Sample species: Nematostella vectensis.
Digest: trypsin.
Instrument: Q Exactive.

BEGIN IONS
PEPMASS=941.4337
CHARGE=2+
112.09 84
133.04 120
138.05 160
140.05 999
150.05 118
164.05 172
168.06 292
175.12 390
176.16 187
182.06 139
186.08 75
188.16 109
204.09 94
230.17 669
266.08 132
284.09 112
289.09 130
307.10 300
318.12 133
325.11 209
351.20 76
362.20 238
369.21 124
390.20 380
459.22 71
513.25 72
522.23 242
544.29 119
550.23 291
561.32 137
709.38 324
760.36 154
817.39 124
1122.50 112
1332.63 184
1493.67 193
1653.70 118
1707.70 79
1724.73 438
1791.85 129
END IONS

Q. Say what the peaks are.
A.
y1 175.12
y4 561.32
y9 1122.50
y11 1332.63
b1 390.20
b2 550.23
b4 760.36
b5 817.39
y2-NH3 318.12
y4-NH3 544.29
a1 362.20
a2 522.23
imm(R-NH3) 112.09
imm(C(cam)) 133.04
cleaved tag 230.17

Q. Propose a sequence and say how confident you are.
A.
1. (+229.16)-C(+57.02)C(+57.02)PLGSQC(+57.02)ELLC(+57.02)R (near certain)